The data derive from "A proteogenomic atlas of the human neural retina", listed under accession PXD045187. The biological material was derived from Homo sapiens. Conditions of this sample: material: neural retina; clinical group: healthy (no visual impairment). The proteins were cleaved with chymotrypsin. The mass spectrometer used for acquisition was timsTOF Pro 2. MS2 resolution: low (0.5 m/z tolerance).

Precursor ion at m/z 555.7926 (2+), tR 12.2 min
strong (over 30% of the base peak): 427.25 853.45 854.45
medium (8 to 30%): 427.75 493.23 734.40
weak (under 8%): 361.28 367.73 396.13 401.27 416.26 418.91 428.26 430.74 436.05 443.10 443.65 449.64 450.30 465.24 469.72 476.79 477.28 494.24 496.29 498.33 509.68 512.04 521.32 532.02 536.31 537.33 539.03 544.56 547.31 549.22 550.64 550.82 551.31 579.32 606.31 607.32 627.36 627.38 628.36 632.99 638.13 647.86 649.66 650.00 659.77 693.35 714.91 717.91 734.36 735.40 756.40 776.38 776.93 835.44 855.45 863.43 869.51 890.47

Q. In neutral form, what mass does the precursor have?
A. Multiplying (m/z − 1.00728) by 2 gives a neutral mass of 1109.571 Da.

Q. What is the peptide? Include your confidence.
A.
1) TGVPEEHIKT	secure

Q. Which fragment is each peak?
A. 853.45 = y(7); 427.25 = y(7)^2; 854.45 = y(7) 13C; 756.40 = y(6); 627.38 = y(5); 863.43 = b(8); 498.33 = y(4); 361.28 = y(3)

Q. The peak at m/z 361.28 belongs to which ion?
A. The ion y(3) accounts for m/z 361.28: the last 3 residues (IKT), charge 1+.

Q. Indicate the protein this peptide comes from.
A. NADH dehydrogenase [ubiquinone] iron-sulfur protein 4, mitochondrial (NDUFS4, O43181), residues 65 to 74.

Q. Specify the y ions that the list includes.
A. y3, y4, y5, y6 and y7.

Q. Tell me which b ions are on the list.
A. b8.